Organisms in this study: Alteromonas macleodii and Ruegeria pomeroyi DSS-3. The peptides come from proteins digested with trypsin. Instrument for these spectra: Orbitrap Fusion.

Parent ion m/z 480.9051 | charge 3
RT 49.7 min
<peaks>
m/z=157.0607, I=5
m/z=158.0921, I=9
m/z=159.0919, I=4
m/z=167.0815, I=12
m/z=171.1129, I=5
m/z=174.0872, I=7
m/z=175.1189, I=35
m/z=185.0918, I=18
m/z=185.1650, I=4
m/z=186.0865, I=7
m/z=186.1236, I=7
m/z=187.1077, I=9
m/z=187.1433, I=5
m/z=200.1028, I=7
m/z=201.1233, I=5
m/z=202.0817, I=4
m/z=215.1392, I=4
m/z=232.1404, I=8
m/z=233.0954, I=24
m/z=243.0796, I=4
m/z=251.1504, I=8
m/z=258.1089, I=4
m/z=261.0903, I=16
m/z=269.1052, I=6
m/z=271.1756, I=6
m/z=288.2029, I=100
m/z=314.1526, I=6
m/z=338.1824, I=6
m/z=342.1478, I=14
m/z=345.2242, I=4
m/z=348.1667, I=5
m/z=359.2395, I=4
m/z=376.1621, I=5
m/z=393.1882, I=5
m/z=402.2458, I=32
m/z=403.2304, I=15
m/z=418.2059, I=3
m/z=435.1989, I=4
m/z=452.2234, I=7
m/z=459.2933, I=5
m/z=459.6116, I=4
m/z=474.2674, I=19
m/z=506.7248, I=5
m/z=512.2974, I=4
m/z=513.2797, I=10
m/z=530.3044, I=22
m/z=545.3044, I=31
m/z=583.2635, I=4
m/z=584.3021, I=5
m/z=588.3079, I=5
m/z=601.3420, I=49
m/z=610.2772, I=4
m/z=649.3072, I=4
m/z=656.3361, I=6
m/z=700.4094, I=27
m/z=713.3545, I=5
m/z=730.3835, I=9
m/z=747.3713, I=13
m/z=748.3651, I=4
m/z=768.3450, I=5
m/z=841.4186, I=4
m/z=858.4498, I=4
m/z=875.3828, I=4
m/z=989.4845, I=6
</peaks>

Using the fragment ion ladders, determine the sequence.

The precursor's neutral mass is 1439.693 Da, given m/z 480.9051 and charge 3+.

y ladder, starting at 19.018 for water plus a proton, read from the C-terminus:
y1 175.1189: +156.1011 = R
y2 288.2029: +113.0840 = L/I
y3 403.2304: +115.0275 = D
y4 474.2674: +71.0370 = A
y5 545.3044: +71.0370 = A
y7 730.3835: +185.0791 = possibly A + N, or G + Q
y8 858.4498: +128.0663 = Q
y9 989.4845: +131.0347 = M
From the last y ion to the whole peptide (MH+): 451.22 = an unassigned stretch

b series, read from the N-terminus, beginning at a proton (1.007):
b2 202.0817: +201.0744 = possibly N + S
b4 452.2234: +250.1417 = possibly H + L/I
b5 583.2635: +131.0401 = M
b7 768.3450: +185.0815 = possibly A + N, or G + Q

Joining the ladders at b 768.3450 and y 730.3835: 57.02 = G
Joining the ladders at b 768.3450 and y 545.3044: 128.06 = Q

Combined: {201.0744}{250.1417}MQGQAADLR. These steps give only the mass of each gap. Leu and Ile weigh the same, so both are written L.

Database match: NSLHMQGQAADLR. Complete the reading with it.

201.0744 Da is NS, whose residues add up to 201.075.
250.1417 Da is LH, whose residues add up to 250.143.
Its calculated mass is 1439.694 Da, and the precursor gives 1439.693.

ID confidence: 99%
What each peak is:
- y1, 175.1189
- y2, 288.2029
- y3, 403.2304
- y4, 474.2674
- y5, 545.3044
- y7, 730.3835
- y8, 858.4498
- y9, 989.4845
- b2, 202.0817
- b4, 452.2234
- b5, 583.2635
- b7, 768.3450
- y1-NH3, 158.0921
- y2-NH3, 271.1756
- y6-NH3, 656.3361
- y7-NH3, 713.3545
- y8-NH3, 841.4186
- b4-NH3, 435.1989
- b7-NH3²⁺, 376.1621
- a2, 174.0872
- internal QG, 186.0865
- internal QA, 200.1028
- internal SL, 201.1233
- internal LH, 251.1504
- internal AAD, 258.1089
- internal HM, 269.1052
- internal SLH, 338.1824